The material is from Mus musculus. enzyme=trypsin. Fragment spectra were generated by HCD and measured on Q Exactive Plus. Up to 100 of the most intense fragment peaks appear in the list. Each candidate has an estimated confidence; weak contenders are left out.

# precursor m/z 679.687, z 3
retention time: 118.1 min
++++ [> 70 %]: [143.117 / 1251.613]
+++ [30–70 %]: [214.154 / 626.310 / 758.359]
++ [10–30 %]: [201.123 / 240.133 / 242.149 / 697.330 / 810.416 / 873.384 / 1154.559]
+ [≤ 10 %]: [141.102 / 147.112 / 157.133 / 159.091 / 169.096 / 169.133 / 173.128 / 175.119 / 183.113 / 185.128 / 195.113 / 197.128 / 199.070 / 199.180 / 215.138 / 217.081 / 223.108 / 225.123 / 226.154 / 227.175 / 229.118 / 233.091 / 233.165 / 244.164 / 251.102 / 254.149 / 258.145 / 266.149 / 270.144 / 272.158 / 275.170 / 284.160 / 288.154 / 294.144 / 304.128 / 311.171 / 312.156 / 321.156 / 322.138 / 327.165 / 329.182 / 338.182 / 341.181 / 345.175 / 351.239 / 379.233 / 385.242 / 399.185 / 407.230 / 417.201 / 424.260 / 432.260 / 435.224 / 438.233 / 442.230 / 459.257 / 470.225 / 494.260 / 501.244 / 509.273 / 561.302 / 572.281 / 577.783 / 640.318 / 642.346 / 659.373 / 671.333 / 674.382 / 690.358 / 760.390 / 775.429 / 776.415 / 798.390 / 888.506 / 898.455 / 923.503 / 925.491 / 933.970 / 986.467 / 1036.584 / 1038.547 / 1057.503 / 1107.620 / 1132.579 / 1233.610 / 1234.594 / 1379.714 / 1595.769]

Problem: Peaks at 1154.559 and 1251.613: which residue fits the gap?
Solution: gap=97.054; residue=proline (P); residue mass=97.053

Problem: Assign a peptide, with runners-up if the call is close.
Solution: [+57.0215]-LASLSEKPPAIDWAYYR, fairly high, 85%

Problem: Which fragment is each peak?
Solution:
ion	m/z
y10	1251.613
a1	143.117
a2	214.154
y10++	626.310
y5	758.359
y9	1154.559
b2	242.149
internal EK-H2O	240.133
y6	873.384
internal SL	201.123
internal SL-CO	173.128
y4	572.281
b3-H2O	311.171
y7	986.467
y8	1057.503
immonium W	159.091
y9++	577.783
internal SLS-H2O	270.144
y3	501.244
b14-NH3++	760.390
y1	175.119
internal PPAID	494.260
b3	329.182
y15++	898.455
y11++	690.358
internal SLS	288.154
y10-NH3	1234.594
internal SE	217.081
internal SEK	345.175
internal PPA	266.149
internal ASL-H2O	254.149
internal SE-H2O	199.070
y10-H2O	1233.610
internal SEK-H2O	327.165
y16++	933.970
y11	1379.714
internal ASL	272.158
internal PPAI	379.233
internal EK	258.145
internal SL-H2O	183.113
internal PA	169.096
internal KP	226.154
y2-NH3	321.156
y13++	798.390
y2	338.182
y13	1595.769
internal AI-CO	157.133
internal PA-CO	141.102
internal SEKP	442.230
internal PP	195.113
internal AI	185.128
internal ID	229.118

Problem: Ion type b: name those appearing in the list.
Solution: b2 and b3.

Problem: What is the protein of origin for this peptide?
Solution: ATP synthase peripheral stalk subunit d, mitochondrial (Atp5pd, Q9DCX2), residues 42 to 58.